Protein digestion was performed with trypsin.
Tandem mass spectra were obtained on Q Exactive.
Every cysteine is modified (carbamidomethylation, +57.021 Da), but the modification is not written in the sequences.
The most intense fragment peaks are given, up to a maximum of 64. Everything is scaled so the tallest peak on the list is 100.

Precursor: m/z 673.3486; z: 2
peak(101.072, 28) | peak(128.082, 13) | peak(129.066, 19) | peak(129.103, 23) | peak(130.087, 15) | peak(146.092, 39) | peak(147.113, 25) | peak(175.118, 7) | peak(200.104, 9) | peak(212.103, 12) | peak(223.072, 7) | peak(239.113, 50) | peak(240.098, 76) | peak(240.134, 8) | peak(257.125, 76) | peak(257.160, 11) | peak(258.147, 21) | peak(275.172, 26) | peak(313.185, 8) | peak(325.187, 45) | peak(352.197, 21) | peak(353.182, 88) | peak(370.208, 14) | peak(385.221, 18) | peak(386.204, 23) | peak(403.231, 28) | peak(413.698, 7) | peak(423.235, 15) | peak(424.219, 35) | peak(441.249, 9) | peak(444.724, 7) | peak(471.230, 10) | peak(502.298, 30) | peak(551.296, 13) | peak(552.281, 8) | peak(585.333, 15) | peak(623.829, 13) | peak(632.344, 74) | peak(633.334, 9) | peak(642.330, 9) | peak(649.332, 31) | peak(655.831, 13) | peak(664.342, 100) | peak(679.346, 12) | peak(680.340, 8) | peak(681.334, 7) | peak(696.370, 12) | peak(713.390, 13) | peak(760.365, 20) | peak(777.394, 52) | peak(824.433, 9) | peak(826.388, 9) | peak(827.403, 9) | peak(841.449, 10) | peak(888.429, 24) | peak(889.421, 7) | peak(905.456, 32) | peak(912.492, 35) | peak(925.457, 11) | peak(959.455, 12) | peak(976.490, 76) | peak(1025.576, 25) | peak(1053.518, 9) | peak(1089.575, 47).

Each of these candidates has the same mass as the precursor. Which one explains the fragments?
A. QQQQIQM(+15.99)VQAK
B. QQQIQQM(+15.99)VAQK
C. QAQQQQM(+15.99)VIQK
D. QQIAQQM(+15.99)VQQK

Option D. The counts of b and y ions that match are 3 for A, 4 for B, 3 for C and 12 for D.

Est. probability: 99%
Fragment assignments:
m/z 101.072: a1
m/z 129.103: y1-H2O
m/z 130.087: y1-NH3
m/z 147.113: y1
m/z 200.104: internal AQ
m/z 239.113: b2-H2O
m/z 240.098: b2-NH3
m/z 257.125: b2
m/z 257.160: y2-H2O
m/z 258.147: y2-NH3
m/z 275.172: y2
m/z 313.185: internal QIA
m/z 352.197: b3-H2O
m/z 353.182: b3-NH3
m/z 370.208: b3
m/z 385.221: y3-H2O
m/z 386.204: y3-NH3
m/z 403.231: y3
m/z 423.235: b4-H2O
m/z 424.219: b4-NH3
m/z 441.249: b4
m/z 502.298: y4
m/z 551.296: b5-H2O
m/z 552.281: b5-NH3
m/z 585.333: y5-CH4SO
m/z 649.332: y5
m/z 664.342: parent-H2O(2+)
m/z 680.340: b6-NH3
m/z 760.365: y6-NH3
m/z 777.394: y6
m/z 826.388: b7-H2O
m/z 841.449: y7-CH4SO
m/z 888.429: y7-NH3
m/z 905.456: y7
m/z 912.492: y8-CH4SO
m/z 925.457: b8-H2O
m/z 959.455: y8-NH3
m/z 976.490: y8
m/z 1025.576: y9-CH4SO
m/z 1053.518: b9-H2O
m/z 1089.575: y9